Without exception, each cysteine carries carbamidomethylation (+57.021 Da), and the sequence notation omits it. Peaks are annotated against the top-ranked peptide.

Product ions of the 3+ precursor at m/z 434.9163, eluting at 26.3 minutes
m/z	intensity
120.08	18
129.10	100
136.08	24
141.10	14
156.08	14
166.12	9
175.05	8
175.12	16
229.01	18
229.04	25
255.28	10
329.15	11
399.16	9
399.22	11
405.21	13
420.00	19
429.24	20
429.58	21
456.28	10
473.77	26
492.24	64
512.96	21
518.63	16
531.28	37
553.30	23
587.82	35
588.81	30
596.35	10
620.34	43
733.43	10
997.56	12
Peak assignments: y1 175.12, y3 405.21, y4 492.24, y5 620.34, y6 733.43, y8^2 473.77, y9^2 531.28, y10^2 587.82, b4 456.28, b5-17 553.30, prec-17^3 429.24, int DVN 329.15, prec-17^3 iso1 429.58
Likeliest peptide: KLDVNIKSTER
Confidence in the match: 99%
Modified residues: none
Elemental formula: C55H99N17O19
Calculated mass: 1301.7303 Da
Error: -2.5 ppm
Matched intensity: 47%
Organism: Homo sapiens

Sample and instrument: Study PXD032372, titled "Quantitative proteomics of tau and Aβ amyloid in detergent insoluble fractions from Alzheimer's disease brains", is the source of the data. Origin (species): Homo sapiens. Sample details: material: frontal cortex; clinical group: Alzheimer's disease. Digestion enzyme: Lys-N. Recorded with HCD fragmentation (instrument: Orbitrap Eclipse).